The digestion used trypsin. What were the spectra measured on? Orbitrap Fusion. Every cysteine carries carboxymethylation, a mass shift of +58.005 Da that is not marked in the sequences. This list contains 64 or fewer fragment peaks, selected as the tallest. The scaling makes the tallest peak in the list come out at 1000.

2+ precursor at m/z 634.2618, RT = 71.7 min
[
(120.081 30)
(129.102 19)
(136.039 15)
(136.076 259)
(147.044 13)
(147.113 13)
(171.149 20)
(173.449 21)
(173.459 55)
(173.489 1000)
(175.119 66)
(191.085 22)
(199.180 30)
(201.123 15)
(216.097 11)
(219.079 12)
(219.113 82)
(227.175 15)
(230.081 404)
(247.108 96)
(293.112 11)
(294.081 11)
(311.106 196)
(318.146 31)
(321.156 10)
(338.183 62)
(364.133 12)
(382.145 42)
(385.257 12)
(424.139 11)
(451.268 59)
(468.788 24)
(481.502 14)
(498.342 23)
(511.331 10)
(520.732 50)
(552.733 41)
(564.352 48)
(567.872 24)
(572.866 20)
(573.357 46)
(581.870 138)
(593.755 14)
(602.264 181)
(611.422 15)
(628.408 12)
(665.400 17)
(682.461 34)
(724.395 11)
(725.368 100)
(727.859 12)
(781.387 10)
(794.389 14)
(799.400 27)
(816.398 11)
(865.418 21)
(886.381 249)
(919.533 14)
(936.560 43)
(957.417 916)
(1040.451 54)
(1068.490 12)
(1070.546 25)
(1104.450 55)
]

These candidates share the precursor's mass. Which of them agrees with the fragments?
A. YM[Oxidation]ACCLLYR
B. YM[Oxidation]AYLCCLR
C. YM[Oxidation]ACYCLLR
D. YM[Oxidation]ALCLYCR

The answer is A.

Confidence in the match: 99%
Identified fragments:
136.08: Imm-Y
175.12: y1
191.09: M[Oxidation]A-CO internal
199.18: LL-CO internal
219.08: M[Oxidation]A internal
227.18: LL internal
247.11: b2-CH4SO
311.11: b2
318.15: b3-CH4SO
321.16: y2-NH3
338.18: y2
364.13: b3-H2O
382.15: b3
451.27: y3
520.73: y8-CH4SO²⁺
552.73: y8²⁺
564.35: y4
602.26: precursor-CH4SO²⁺
725.37: y5
886.38: y6
957.42: y7
1040.45: y8-CH4SO
1104.45: y8